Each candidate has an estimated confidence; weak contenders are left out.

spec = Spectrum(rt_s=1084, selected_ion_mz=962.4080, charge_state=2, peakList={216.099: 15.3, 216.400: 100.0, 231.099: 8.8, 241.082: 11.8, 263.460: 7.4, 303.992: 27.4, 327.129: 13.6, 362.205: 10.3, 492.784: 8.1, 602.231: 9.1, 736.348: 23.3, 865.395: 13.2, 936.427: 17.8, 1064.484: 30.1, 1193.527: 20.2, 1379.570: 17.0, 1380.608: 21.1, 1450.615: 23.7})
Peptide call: EESQAGEEGAAEGTSETNK
Est. probability: 0.99
Formula: C74H118N22O38; Monoisotopic mass: 1922.7977 Da; Precursor mass error: +1.9 ppm; Species: Bos taurus; Measured neutral mass: 1922.801 Da; Residues whose order the peaks leave open: E1-Q4, G9-A10, G13-E16, T17-K19
Interpreted peaks: int SQ 216.099; a2 231.099; b2-H2O 241.082; y3 362.205; b6 602.231; y7 736.348; y8 865.395; y9 936.427; y11 1064.484; y12 1193.527; y14 1379.570; y15 1450.615

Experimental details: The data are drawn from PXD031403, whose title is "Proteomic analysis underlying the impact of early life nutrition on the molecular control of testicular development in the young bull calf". The sample was obtained from Bos taurus. Sample details: material: testes parenchyma. Proteins were proteolysed with trypsin. Spectra were recorded on Q Exactive using HCD fragmentation.